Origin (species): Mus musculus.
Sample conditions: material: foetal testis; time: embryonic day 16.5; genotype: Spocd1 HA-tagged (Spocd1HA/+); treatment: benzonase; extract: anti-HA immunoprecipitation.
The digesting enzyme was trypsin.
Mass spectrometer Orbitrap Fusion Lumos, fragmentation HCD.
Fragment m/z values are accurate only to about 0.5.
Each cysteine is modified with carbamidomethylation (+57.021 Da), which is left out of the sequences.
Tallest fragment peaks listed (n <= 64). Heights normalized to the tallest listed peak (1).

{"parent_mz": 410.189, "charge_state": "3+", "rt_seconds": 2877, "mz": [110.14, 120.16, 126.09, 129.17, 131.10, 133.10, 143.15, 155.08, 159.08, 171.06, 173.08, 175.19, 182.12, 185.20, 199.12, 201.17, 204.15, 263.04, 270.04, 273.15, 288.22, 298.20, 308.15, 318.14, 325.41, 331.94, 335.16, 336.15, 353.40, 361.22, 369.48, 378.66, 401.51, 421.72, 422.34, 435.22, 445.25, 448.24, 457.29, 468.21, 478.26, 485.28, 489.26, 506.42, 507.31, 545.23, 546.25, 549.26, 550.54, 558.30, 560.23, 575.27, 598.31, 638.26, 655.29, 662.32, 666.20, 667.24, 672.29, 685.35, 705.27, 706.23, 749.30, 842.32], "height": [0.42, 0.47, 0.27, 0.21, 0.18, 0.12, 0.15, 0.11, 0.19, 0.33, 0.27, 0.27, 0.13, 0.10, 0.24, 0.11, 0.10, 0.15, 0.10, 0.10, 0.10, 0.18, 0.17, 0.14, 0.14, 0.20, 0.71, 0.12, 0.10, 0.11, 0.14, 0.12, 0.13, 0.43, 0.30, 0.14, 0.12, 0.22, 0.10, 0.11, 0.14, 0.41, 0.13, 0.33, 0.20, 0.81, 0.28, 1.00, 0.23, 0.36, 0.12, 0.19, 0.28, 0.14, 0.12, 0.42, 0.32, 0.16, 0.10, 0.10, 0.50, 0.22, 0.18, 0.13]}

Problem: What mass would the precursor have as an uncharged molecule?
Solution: Result 1227.545 Da; calc: (m/z − 1.00728) × 3.

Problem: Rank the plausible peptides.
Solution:
  ESGIHCPLCR, 99%

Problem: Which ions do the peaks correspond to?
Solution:
- 175.19: y1 +R
- 335.16: y2 +C
- 448.24: y3 +L
- 545.23: y4 +P
- 273.15: y4^2
- 705.27: y5 +C
- 353.40: y5^2
- 842.32: y6 +H
- 421.72: y6^2
- 478.26: y7^2 +I
- 550.54: y9^2 +SG
- 318.14: y2-NH3
- 199.12: b2-H2O
- 110.14: immonium H
- 546.25: y4 M+1
- 706.23: y5 M+1

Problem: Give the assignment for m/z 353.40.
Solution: That's y5^2 at m/z 353.40, in other words the last 5 residues (CPLCR), charge 2+.